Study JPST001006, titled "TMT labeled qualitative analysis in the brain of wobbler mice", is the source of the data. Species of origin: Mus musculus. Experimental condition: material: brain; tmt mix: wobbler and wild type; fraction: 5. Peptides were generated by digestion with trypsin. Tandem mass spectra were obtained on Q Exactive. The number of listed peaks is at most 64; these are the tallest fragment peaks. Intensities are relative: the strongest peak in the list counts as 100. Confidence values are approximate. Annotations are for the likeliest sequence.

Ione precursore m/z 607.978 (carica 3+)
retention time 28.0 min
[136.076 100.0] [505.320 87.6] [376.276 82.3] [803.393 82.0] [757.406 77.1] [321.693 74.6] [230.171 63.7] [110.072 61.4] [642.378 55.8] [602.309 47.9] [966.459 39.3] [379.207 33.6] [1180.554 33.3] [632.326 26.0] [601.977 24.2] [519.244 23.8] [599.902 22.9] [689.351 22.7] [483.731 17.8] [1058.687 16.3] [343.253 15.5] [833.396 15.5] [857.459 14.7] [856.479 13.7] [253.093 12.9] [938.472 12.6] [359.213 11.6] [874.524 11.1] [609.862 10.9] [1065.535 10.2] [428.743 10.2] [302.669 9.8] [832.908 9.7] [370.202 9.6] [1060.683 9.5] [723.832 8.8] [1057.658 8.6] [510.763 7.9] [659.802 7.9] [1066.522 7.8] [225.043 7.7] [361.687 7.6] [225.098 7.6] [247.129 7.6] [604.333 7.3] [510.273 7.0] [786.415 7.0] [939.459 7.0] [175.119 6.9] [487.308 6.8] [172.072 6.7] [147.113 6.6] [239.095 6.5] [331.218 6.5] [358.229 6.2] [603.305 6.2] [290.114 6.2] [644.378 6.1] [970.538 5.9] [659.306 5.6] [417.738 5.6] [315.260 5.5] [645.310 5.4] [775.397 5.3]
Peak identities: 110.072 (imm(H)), 136.076 (imm(Y)), 172.072 (int. GN), 225.098 (int. DH-CO), 230.171 (cleaved tag), 253.093 (int. DH), 321.693 (y3++), 331.218 (a1), 359.213 (b1), 370.202 (y4-H2O++), 376.276 (y1), 379.207 (y4++), 428.743 (y5++), 487.308 (y2-H2O), 505.320 (y2), 510.273 (y6++), 519.244 (b2), 601.977 (p-H2O+++), 602.309 (p-NH3+++), 604.333 (a3), 632.326 (b3), 642.378 (y3), 659.306 (b9++), 659.802 (b9++ isotope), 689.351 (b4), 723.832 (b10++), 757.406 (y4), 775.397 (a5), 803.393 (b5), 856.479 (y5), 966.459 (b6), 1065.535 (b7), 1180.554 (b8)
Sequence: (+229.16)-EC(+57.02)IGNYVDHEK(+229.16) (99%)
PTMs: a TMT 6/10/11-plex tag on the N-terminus, carbamidomethylation on C2 and a TMT 6/10/11-plex tag on K11
Formula: C73[13C]8H126N18[15N]2O25S
Calculated monoisotopic mass: 1820.9133 Da
Intensity explained: 78%
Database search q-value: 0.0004
From protein: Voltage-dependent R-type calcium channel subunit alpha-1E (Cacna1e, Q61290)
Protein positions: 1331-1341
Species: Mus musculus